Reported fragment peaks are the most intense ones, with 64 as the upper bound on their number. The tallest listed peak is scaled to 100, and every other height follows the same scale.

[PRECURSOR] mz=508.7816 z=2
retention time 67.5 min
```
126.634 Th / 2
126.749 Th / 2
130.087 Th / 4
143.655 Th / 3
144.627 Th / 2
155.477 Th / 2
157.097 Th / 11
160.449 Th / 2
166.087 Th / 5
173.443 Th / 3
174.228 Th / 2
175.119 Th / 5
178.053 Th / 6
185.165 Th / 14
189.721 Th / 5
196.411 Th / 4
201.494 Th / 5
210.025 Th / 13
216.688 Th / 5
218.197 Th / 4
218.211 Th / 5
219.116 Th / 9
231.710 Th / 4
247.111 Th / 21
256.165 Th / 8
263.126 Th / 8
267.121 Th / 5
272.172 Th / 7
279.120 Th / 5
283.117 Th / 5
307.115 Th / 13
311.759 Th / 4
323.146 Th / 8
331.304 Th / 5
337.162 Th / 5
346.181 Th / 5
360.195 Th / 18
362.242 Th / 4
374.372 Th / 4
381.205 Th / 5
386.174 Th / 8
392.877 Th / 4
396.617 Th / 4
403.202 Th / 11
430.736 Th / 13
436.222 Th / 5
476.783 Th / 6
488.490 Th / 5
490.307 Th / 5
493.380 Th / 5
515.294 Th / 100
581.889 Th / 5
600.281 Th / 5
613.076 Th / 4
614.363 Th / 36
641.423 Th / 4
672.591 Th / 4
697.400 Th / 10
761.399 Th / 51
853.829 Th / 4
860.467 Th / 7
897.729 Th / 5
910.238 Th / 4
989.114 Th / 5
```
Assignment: [+43.0058]-LVM[+15.9949]VPTAAR
P(correct): 80%
Runners-up: none of these (prob. 20%)
Annotated peaks:
```
126.634 Th / 2 ?
126.749 Th / 2 ?
130.087 Th / 4 ?
143.655 Th / 3 ?
144.627 Th / 2 ?
155.477 Th / 2 ?
157.097 Th / 11 b1
160.449 Th / 2 ?
166.087 Th / 5 ?
173.443 Th / 3 ?
174.228 Th / 2 ?
175.119 Th / 5 y1
178.053 Th / 6 ?
185.165 Th / 14 ?
189.721 Th / 5 ?
196.411 Th / 4 ?
201.494 Th / 5 ?
210.025 Th / 13 ?
216.688 Th / 5 ?
218.197 Th / 4 ?
218.211 Th / 5 ?
219.116 Th / 9 internal VM[+15.9949]-CO
231.710 Th / 4 ?
247.111 Th / 21 internal VM[+15.9949]
256.165 Th / 8 b2
263.126 Th / 8 ?
267.121 Th / 5 ?
272.172 Th / 7 ?
279.120 Th / 5 ?
283.117 Th / 5 ?
307.115 Th / 13 ?
311.759 Th / 4 ?
323.146 Th / 8 ?
331.304 Th / 5 ?
337.162 Th / 5 ?
346.181 Th / 5 internal VM[+15.9949]V
360.195 Th / 18 ?
362.242 Th / 4 ?
374.372 Th / 4 ?
381.205 Th / 5 y7++
386.174 Th / 8 ?
392.877 Th / 4 ?
396.617 Th / 4 ?
403.202 Th / 11 b3
430.736 Th / 13 y8++
436.222 Th / 5 ?
476.783 Th / 6 precursor-CH4SO++
488.490 Th / 5 ?
490.307 Th / 5 ?
493.380 Th / 5 ?
515.294 Th / 100 y5
581.889 Th / 5 ?
600.281 Th / 5 ?
613.076 Th / 4 ?
614.363 Th / 36 y6
641.423 Th / 4 ?
672.591 Th / 4 ?
697.400 Th / 10 y7-CH4SO
761.399 Th / 51 y7
853.829 Th / 4 ?
860.467 Th / 7 y8
897.729 Th / 5 ?
910.238 Th / 4 ?
989.114 Th / 5 ?
```

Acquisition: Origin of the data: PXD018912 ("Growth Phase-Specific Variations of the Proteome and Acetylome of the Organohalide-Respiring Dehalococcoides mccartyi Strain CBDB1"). In terms of species, the sample is from Dehalococcoides mccartyi CBDB1. Recorded for this sample: strain: CBDB1; material: cells; medium: carbonate-buffered synthetic medium with acetate, hydrogen and 1,2,3-trichlorobenzene. enzyme=trypsin.